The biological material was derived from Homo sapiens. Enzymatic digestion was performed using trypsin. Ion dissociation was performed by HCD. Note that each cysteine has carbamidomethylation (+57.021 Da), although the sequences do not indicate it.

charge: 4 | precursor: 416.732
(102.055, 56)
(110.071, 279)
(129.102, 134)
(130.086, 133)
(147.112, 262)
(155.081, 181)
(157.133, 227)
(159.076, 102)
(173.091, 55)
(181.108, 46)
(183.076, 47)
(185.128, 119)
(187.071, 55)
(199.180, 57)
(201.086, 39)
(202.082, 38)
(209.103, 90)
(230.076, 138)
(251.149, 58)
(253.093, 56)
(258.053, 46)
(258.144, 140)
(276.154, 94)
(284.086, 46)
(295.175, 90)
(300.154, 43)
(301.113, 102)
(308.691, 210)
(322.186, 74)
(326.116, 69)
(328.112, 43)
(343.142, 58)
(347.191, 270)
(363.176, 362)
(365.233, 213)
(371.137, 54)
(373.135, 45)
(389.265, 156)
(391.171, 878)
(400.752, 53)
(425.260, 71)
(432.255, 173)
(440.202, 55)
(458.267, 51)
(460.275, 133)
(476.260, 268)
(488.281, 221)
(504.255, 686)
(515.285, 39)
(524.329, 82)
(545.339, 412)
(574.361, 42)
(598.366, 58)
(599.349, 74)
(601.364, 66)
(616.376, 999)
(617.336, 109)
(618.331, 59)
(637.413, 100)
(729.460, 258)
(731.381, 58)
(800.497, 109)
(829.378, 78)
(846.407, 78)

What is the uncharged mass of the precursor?
The m/z less the proton mass (1.00728), all multiplied by 4, is 1662.899 Da.

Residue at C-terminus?
K, that is, lysine.

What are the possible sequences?
- EAAHLLNDALAIREK, near certain, 99%

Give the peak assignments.
mz,ion
147.112,y1
276.154,y2
432.255,y3
545.339,y4
616.376,y5
308.691,y5++
729.460,y6
365.233,y6++
800.497,y7
400.752,y7++
458.267,y8++
515.285,y9++
201.086,b2
129.102,y1-H2O
130.086,y1-NH3
258.144,y2-H2O
598.366,y5-H2O
599.349,y5-NH3
183.076,b2-H2O
391.171,b4-H2O
504.255,b5-H2O
617.336,b6-H2O
731.381,b7-H2O
846.407,b8-H2O
102.055,a1
173.091,a2
157.133,int. AL-CO
159.076,int. DA-CO
181.108,int. AH-CO
185.128,int. AL
187.071,int. DA
202.082,int. ND-CO
209.103,int. AH
230.076,int. ND
251.149,int. HL
300.154,int. DAL
301.113,int. NDA
322.186,int. AHL
110.071,immonium H

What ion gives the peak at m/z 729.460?
m/z 729.460 = y6; the last 6 residues (LAIREK), charge 1+.

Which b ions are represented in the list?
b2.

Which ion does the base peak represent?
The signal at m/z 616.376 is annotated y5: the last 5 residues (AIREK), charge 1+.

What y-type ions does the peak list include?
y1, y2, y3, y4, y5, y6, y7, y8 and y9.